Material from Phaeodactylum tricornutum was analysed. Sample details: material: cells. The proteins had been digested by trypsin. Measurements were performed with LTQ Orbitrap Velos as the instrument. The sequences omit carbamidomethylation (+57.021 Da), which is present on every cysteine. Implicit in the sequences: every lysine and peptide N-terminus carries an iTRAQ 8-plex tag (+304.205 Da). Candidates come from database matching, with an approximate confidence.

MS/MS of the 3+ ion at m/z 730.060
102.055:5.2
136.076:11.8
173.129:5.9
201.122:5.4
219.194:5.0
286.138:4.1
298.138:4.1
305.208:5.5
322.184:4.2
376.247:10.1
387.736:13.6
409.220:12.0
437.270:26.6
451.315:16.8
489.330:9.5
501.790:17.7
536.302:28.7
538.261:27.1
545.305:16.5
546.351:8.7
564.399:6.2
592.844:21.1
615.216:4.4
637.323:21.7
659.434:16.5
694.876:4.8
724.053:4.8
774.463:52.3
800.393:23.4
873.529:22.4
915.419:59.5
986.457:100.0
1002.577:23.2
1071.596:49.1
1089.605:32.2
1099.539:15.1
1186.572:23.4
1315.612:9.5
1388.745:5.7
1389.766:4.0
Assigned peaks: [(322.184, "y2 +FR"), (409.220, "y3 +S"), (538.261, "y4 +E"), (637.323, "y5 +V"), (800.393, "y6 +Y"), (915.419, "y7 +D"), (986.457, "y8 +A"), (1099.539, "y9 +I"), (1186.572, "y10 +S"), (1315.612, "y11 +E"), (376.247, "b1 +A"), (489.330, "b2 +L"), (546.351, "b3 +G"), (659.434, "b4 +I"), (774.463, "b5 +D"), (873.529, "b6 +V"), (1002.577, "b7 +E"), (1089.605, "b8 +S"), (1388.745, "b11 +IAD"), (1071.596, "b8-H2O"), (724.053, "precursor-H2O 3+"), (173.129, "int(SI-CO)"), (201.122, "int(SI)"), (286.138, "int(GID)"), (102.055, "imm(E)"), (136.076, "imm(Y)")]
Shortlist: {"ALGIDVESIADYVESFR": 0.90}
Modifications: only the fixed ones
Molecular formula: C91[13C]7H154N23[15N]O32
Calculated mass: 2187.1366 Da
Explained intensity: 76%
Backbone bonds with an ion: 15 of 16
From protein: aspartate--tRNA ligase (PTTT1_LOCUS7921, A0A8J9TF93)
Species: Phaeodactylum tricornutum
Measured neutral mass: 2187.158 Da
Residues the ladder does not order: F16-R17